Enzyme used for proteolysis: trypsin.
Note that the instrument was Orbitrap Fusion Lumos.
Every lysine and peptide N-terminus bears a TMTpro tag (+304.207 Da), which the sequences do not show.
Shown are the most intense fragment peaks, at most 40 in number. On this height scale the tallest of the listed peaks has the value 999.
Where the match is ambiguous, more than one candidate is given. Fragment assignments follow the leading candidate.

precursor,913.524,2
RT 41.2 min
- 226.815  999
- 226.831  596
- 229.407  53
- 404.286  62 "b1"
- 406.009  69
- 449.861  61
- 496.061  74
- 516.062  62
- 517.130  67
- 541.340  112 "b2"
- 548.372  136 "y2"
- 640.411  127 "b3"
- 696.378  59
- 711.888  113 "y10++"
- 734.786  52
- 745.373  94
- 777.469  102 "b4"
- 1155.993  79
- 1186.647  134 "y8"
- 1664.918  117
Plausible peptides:
- VHVHVEEGSPK 99%
Modified residues: only the fixed ones | Calculated monoisotopic mass: 1825.0343 Da | Cleavages seen: 5 of 10 | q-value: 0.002 | Measured neutral mass: 1825.033 Da | Residues whose order the peaks leave open: V5-S9, P10-K11